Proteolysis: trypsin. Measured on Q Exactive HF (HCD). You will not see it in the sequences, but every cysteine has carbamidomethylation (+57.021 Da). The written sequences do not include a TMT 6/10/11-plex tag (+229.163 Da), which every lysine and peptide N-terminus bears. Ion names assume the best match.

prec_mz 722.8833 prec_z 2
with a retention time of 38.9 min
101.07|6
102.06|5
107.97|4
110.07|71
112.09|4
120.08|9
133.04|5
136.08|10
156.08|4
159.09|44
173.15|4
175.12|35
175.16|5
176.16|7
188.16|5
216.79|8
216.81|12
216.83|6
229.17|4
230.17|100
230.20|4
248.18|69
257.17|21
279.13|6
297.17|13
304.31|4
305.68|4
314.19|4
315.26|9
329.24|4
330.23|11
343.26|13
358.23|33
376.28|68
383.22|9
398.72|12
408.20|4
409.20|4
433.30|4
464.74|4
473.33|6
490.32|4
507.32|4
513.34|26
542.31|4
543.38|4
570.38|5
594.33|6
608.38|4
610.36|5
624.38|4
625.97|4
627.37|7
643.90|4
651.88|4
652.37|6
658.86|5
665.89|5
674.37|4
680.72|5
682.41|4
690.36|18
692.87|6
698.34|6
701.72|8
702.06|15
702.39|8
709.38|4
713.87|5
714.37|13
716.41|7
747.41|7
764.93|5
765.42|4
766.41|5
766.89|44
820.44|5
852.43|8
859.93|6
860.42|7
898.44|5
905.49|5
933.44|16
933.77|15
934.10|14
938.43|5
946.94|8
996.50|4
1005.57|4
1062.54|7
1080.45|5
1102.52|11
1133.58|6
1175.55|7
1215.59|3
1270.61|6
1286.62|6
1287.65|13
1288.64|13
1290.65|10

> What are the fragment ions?
175.12  y_1
383.22  y_3
698.34  y_5
1102.52  y_8
343.26  b_1
490.32  b_2
747.41  b_4
1062.54  b_6
1133.58  b_7
315.26  a_1
713.87  prec-H2O^2
714.37  prec-NH3^2
101.07  immonium Q
102.06  immonium E
110.07  immonium H
112.09  immonium R-NH3
120.08  immonium F
159.09  immonium W
230.17  tag ion

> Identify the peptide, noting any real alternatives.
LFQEWEAHR
Confidence: very strong
Other candidates: none

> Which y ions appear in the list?
y1, y3, y5 and y8.

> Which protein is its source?
Ribosome quality control complex subunit TCF25 (Tcf25, A0A8I6ASZ5), residues 392 to 400 (shared; other genes: 1).

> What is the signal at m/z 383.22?
The peak at m/z 383.22 comes from y_3, that is, the last 3 residues (AHR), charge 1+.

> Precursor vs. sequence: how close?
The calculated m/z equals 722.8804; accordingly, the error equals +4.1 ppm.